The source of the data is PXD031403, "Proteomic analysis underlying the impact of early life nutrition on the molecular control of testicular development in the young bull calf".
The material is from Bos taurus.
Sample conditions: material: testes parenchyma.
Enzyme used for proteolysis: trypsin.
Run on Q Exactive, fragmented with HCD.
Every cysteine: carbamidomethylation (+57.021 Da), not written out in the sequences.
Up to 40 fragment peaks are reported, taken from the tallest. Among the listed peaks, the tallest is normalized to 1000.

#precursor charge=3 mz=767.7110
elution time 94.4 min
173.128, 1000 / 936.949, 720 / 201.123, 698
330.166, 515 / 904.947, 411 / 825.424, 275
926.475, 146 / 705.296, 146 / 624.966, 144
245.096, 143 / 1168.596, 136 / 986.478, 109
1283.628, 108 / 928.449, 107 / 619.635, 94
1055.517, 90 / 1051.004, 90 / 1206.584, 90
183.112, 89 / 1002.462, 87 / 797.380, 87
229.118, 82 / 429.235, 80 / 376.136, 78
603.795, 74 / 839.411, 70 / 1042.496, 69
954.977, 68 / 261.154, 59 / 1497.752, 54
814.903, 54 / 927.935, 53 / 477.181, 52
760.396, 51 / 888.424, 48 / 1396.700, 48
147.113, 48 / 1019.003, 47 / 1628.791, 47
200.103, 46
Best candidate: TVEVPM(ox)MTLDLETPYFRDK
Certainty: fairly high
Modified residues: oxidation on M6
Molecular formula: C102H161N23O33S2
Backbone bonds with an ion: 13 of 18
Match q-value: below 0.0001
Protein match: Serpin A3-5 (SERPINA3-5, A2I7N1)
Protein positions: 232-250
Organism: Bos taurus
Fragment matches:
- y1, 147.113
- a2, 173.128
- b2-H2O, 183.112
- b2, 201.123
- internal VE, 229.118
- internal PM(ox), 245.096
- b3, 330.166
- internal PM(ox)M, 376.136
- b4, 429.235
- internal PM(ox)MT, 477.181
- internal PM(ox)MTLD, 705.296
- y13²⁺, 814.903
- y6, 825.424
- y14²⁺, 888.424
- y15-CH4SO²⁺, 904.947
- y7, 926.475
- y15-H2O²⁺, 927.935
- y15²⁺, 936.949
- y16²⁺, 986.478
- y17-CH4SO²⁺, 1019.003
- y17-NH3²⁺, 1042.496
- y17²⁺, 1051.004
- y8, 1055.517
- y9, 1168.596
- y10, 1283.628
- y11, 1396.700
- y12, 1497.752
- y13, 1628.791